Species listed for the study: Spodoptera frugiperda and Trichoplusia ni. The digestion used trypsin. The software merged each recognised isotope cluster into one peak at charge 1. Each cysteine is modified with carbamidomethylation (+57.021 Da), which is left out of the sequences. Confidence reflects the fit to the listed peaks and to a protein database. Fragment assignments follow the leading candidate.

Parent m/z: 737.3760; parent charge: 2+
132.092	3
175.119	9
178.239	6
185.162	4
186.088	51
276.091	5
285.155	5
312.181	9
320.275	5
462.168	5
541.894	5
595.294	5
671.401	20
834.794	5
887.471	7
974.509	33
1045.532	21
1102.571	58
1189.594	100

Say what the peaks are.
175.119: y1+
312.181: y2+
671.401: y5+
887.471: y7+
974.509: y8+
1045.532: y9+
1102.571: y10+
1189.594: y11+
595.294: y11++
186.088: b2+
285.155: b3+

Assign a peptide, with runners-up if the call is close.
ANVSGASTDFLVHR
How sure: 99%

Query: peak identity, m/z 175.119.
Ion: y1+. m/z: 175.119. Corresponds to the last residue (R), charge 1+.

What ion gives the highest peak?
That peak, m/z 1189.594, is y11+: the last 11 residues (SGASTDFLVHR), charge 1+.

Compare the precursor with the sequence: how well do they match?
Calculated m/z 737.3759 implies an error of +0.2 ppm.